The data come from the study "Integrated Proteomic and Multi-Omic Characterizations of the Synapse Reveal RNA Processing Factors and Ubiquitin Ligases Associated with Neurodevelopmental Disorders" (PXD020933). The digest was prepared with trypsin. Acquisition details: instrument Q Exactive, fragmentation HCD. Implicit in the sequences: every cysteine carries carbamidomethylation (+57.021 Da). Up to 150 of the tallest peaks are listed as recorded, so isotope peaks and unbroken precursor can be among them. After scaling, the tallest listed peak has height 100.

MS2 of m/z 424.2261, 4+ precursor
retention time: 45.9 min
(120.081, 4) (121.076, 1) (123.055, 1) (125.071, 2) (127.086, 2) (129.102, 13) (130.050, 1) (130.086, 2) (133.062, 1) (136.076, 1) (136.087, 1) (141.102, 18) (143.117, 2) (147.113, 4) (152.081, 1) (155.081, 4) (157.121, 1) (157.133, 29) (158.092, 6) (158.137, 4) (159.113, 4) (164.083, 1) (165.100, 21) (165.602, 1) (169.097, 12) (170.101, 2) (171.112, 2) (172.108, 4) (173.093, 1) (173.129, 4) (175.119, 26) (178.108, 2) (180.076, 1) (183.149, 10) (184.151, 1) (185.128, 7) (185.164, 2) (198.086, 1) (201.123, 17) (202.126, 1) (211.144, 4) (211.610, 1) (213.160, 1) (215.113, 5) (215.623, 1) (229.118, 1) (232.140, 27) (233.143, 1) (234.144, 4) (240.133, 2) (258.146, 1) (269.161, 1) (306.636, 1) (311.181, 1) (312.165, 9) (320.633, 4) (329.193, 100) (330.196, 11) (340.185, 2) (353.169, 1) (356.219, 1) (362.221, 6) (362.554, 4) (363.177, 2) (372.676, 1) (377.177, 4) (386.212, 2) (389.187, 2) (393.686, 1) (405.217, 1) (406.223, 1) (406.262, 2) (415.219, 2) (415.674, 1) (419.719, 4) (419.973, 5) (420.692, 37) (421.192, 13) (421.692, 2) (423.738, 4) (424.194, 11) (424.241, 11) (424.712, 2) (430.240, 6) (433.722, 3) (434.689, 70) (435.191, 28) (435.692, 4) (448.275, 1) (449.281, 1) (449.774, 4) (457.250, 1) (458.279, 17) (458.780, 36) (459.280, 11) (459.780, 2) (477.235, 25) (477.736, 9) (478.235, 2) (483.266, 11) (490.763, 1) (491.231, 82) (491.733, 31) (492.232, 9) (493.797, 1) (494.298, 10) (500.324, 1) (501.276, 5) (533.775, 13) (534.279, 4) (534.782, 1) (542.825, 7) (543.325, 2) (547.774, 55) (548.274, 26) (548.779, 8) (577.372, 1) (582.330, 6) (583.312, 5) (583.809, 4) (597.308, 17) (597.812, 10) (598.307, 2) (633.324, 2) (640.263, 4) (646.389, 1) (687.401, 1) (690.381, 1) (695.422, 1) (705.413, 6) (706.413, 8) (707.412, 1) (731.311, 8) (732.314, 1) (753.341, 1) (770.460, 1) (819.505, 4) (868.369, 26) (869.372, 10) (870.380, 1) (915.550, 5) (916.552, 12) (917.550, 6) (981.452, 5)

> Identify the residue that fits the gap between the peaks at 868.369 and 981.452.
The spacing of 113.083 matches leucine or isoleucine (L/I), whose residue mass is 113.084.

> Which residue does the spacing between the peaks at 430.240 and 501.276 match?
The gap amounts to 71.036; the matching residue is alanine (A) at residue mass 71.037.

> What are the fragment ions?
175.119 (y1), 232.140 (y2), 329.193 (y3), 165.100 (y3^2), 430.240 (y4), 215.623 (y4^2), 501.276 (y5), 229.118 (b2), 731.311 (b6), 868.369 (b7), 434.689 (b7^2), 981.452 (b8), 491.231 (b8^2), 547.774 (b9^2), 597.308 (b10^2), 158.092 (y1-17), 215.113 (y2-17), 311.181 (y3-18), 312.165 (y3-17), 483.266 (y5-18), 582.330 (y6-18), 695.422 (y7-18), 201.123 (a2), 419.719 (precursor-18^4), 419.973 (precursor-17^4), 127.086 (internal PG-28), 143.117 (internal VA-28), 155.081 (internal PG), 171.112 (internal VA), 173.093 (internal AT), 185.164 (internal LV-28), 213.160 (internal LV), 165.602 (y3^2 iso1), 202.126 (a2 iso1), 233.143 (y2 iso1), 330.196 (y3 iso1), 435.191 (b7^2 iso1), 435.692 (b7^2 iso2), 491.733 (b8^2 iso1), 492.232 (b8^2 iso2), 548.274 (b9^2 iso1), 548.779 (b9^2 iso2), 597.812 (b10^2 iso1), 732.314 (b6 iso1), 869.372 (b7 iso1), 870.380 (b7 iso2)

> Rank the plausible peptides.
DLERGCHLLVATPGR 0.99